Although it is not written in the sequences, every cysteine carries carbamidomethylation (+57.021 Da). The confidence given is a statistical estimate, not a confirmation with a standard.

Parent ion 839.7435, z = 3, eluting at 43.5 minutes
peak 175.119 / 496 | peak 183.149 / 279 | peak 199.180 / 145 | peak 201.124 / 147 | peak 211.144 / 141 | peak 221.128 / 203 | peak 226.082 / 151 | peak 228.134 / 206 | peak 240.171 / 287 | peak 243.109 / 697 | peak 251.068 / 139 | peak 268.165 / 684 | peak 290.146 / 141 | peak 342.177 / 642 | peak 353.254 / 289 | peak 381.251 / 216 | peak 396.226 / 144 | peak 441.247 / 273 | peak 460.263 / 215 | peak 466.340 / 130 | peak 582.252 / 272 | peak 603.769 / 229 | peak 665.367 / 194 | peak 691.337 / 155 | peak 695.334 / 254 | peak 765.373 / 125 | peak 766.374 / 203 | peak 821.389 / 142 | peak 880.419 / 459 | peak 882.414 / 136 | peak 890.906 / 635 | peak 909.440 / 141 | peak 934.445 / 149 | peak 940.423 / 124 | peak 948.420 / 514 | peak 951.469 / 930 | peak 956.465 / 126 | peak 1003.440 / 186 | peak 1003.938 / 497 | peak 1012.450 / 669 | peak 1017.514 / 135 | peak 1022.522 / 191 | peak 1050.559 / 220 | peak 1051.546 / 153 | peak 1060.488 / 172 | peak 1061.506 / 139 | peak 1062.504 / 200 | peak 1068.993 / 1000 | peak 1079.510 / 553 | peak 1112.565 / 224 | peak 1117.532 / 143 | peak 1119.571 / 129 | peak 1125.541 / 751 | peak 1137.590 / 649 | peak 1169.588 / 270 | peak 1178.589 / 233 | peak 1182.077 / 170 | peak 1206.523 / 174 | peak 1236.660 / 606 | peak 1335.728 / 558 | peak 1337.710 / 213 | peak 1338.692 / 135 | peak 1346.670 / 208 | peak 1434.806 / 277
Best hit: GPILLQDAQFLDEMSHFDRER (90%)
PTMs: none | Calculated mass: 2516.2118 Da
Peak assignments:
175.119 → y1
240.171 → a3
268.165 → b3
353.254 → a4
381.251 → b4
460.263 → y3
603.769 → y9²⁺
890.906 → y14²⁺
948.420 → y15²⁺
1003.440 → y16-H2O²⁺
1003.938 → y16-NH3²⁺
1012.450 → y16²⁺
1060.488 → y17-NH3²⁺
1068.993 → y17²⁺
1125.541 → y18²⁺
1182.077 → y19²⁺
1206.523 → y9

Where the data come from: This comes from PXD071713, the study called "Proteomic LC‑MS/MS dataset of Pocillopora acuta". Taxonomy: Pocillopora acuta. Sample details: material: whole larvae (pool of 10); time: planula larva. The enzyme used for digestion was trypsin. The spectra come from Q Exactive HF, and fragmentation was by HCD.